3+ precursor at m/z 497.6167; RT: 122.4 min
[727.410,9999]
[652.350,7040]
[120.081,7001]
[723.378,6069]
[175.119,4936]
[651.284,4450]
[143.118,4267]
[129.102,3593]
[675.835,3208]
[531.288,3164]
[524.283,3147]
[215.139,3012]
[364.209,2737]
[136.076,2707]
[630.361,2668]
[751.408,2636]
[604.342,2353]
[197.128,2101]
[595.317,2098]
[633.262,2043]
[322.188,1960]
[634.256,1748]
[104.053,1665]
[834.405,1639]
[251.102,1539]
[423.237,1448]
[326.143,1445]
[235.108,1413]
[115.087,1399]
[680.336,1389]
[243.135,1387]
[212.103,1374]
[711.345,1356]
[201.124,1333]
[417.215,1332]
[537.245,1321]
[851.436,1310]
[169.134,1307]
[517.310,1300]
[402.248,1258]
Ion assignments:
imm. F	120.081
a1	143.118
y1	175.119
y2	322.188
y8-H2O(2+)	417.215
y3	423.237
y4	524.283
y5	595.317
y6	652.350
y7	723.378
y8-NH3	834.405
y8	851.436
Potential peptides: {"[Carbamidomethyl]-IKELVQAGATTFR": "55%", "IK[Carbamidomethyl]ELVQAGATTFR": "15%"}
Observed mass: 1489.828 Da

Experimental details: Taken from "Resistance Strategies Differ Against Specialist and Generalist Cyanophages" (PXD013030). Sample conditions: organism: Synechococcus; treatment: cyanophage infection. The enzyme used for digestion was trypsin. The mass spectrometer used was Q Exactive, with HCD as the fragmentation method.